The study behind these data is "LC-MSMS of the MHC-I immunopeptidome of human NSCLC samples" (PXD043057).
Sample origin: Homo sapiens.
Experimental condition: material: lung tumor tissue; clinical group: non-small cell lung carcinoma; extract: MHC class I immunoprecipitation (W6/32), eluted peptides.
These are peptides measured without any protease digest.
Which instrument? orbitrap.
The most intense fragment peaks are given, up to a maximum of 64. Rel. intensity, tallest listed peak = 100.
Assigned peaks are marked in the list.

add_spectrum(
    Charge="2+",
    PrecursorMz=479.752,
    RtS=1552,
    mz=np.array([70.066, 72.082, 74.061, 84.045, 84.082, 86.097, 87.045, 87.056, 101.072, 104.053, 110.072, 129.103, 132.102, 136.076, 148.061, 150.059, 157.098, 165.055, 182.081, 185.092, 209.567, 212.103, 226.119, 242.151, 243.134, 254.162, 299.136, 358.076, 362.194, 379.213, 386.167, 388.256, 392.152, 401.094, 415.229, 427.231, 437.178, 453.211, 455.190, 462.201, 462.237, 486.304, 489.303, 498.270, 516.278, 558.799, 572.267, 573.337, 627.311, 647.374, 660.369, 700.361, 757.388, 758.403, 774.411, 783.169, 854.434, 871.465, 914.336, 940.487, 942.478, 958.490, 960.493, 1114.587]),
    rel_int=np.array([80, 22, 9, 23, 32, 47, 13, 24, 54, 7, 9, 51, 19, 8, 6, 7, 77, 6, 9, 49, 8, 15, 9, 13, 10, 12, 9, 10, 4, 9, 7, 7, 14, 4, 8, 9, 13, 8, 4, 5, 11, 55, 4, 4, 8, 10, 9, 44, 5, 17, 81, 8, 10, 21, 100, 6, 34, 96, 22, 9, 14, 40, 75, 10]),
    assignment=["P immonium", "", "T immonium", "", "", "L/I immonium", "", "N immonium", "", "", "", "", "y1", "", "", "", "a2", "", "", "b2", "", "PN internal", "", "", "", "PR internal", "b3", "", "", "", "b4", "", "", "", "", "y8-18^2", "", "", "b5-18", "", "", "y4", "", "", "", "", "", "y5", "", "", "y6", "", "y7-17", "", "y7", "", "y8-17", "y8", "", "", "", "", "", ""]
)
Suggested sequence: SPNSSPRTL, probability 99%
Elemental formula: C39H67N13O15
Calculated monoisotopic mass: 957.4880 Da
Bond coverage: 6 of 8
Observed mass: 957.489 Da